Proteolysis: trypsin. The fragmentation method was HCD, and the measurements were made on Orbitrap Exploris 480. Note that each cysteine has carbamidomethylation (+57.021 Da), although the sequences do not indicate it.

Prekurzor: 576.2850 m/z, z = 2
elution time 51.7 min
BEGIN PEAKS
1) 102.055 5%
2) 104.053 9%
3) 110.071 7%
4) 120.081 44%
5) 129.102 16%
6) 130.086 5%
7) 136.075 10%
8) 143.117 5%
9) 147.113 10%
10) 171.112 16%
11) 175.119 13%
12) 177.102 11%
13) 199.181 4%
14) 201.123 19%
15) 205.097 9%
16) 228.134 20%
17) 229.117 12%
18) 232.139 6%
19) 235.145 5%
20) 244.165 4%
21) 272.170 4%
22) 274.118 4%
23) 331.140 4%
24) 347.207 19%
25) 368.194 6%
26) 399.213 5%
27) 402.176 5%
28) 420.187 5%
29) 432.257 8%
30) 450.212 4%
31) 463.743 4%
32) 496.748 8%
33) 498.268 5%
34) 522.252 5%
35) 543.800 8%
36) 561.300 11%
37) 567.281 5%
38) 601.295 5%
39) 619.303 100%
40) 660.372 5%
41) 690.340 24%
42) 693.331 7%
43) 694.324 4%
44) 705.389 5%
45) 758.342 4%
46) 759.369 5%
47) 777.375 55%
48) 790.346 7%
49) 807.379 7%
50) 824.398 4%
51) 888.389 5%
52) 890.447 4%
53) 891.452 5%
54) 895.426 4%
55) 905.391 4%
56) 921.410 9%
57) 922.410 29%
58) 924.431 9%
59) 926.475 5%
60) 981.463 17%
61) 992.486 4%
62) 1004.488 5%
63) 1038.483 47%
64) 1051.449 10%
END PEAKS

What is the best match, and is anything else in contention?
IGGFSAPGGSSSK
Assignment confidence: 99%

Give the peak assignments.
619.30 y7+, 777.38 y9+, 1038.48 y12+, 120.08 imm. F, 690.34 y8+, 228.13 b3+, 981.46 y11+, 129.10 y1-H2O+, 171.11 b2+, 177.10 int GF-CO, 147.11 y1+, 205.10 int GF, 143.12 a2+, 567.28 prec-H2O++, 522.25 y6+, 601.30 y7-H2O+, 759.37 y9-H2O+, 130.09 y1-NH3+

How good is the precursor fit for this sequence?
The expected m/z is 576.2882, making the error -5.6 ppm.

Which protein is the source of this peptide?
Methylated-DNA--protein-cysteine methyltransferase (RL0293, Q1MML9, Rhizobium johnstonii), residues 152 to 164 (shared; other genes: 14).